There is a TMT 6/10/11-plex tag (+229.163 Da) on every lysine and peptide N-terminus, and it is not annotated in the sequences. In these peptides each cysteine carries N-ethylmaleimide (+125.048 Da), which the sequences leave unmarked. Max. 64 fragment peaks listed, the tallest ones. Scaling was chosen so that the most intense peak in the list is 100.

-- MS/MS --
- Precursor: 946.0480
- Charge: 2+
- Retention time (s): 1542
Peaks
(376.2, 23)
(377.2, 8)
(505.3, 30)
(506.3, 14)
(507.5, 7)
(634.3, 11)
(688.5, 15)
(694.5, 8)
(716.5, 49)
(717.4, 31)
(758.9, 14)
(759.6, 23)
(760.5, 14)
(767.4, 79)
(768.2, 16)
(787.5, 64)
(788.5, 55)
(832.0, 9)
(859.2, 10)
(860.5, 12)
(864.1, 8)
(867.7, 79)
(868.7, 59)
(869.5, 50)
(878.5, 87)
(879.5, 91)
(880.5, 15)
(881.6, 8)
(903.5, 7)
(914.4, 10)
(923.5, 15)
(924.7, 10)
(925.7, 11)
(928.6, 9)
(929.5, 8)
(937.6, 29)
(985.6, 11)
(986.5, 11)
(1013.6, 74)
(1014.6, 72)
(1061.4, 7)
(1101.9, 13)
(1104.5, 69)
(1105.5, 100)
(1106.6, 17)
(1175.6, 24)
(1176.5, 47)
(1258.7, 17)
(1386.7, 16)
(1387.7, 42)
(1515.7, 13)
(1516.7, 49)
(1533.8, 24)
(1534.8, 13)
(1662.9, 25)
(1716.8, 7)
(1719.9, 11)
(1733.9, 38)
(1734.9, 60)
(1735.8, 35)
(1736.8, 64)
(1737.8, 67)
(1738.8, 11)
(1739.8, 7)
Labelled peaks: y1 at 376.2, y2 at 505.3, y3 at 634.3, y5 at 878.5, y7 at 1104.5, y8 at 1175.6, y9^2 at 767.4, b2 at 716.5, b3 at 787.5, b5 at 1013.6, b8 at 1386.7, b9 at 1515.7, y5-H2O at 860.5, a2 at 688.5, a3 at 759.6, a5 at 985.6, y1 isotope at 377.2
Possible peptides: {"EKAPEPFEEK": "99%"}
Mods: only the fixed ones
Calculated mass: 1890.0707 Da
Error: +5.7 ppm
Bond coverage: 7 of 9
From protein: Large ribosomal subunit protein uL2m (Mrpl2, Q9D773)
Residues: 117-126
Organism: Mus musculus
Measured neutral mass: 1890.081 Da

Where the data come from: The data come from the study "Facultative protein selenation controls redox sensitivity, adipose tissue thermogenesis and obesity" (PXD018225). The sample derives from Mus musculus. Protein digestion was performed with trypsin. Measured on LTQ Orbitrap Velos (CID). MS2 resolution: low (0.5 m/z tolerance).